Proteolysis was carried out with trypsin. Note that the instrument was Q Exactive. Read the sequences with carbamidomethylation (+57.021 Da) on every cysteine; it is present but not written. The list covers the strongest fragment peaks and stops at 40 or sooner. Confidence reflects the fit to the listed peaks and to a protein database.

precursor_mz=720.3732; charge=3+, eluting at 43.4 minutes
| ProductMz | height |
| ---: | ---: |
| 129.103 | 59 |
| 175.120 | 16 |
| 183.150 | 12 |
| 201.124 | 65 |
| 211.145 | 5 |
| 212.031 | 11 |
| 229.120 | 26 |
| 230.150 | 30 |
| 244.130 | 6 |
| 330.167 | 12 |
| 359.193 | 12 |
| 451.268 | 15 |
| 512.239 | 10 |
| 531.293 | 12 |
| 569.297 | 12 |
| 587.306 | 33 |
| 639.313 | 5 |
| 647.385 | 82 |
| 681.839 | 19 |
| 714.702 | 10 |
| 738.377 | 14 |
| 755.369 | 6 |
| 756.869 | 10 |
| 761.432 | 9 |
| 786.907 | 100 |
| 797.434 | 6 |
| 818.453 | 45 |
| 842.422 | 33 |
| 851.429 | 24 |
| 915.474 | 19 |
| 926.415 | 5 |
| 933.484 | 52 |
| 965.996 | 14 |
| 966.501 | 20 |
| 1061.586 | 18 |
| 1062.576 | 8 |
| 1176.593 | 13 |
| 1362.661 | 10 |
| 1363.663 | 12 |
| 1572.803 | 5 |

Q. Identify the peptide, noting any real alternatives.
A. DLTKEPLGEDKDGNPVYLR
Probability correct: 99%

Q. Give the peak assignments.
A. 175.120: y1+ | 451.268: y3+ | 647.385: y5+ | 761.432: y6+ | 818.453: y7+ | 933.484: y8+ | 1061.586: y9+ | 531.293: y9++ | 1176.593: y10+ | 1362.661: y12+ | 681.839: y12++ | 738.377: y13++ | 1572.803: y14+ | 786.907: y14++ | 851.429: y15++ | 915.474: y16++ | 965.996: y17++ | 229.120: b2+ | 330.167: b3+ | 587.306: b5+ | 797.434: b7+ | 756.869: b14++ | 842.422: y15-H2O++ | 569.297: b5-H2O+ | 201.124: a2+ | 714.702: precursor-NH3+++ | 183.150: internal PL-CO | 211.145: internal PL | 230.150: internal TK | 244.130: internal DK | 359.193: internal TKE | 512.239: internal PLGED | 966.501: y17++ isotope | 1363.663: y12+ isotope

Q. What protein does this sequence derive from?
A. Aconitate hydratase (acnA, Q57FS8), residues 568 to 586.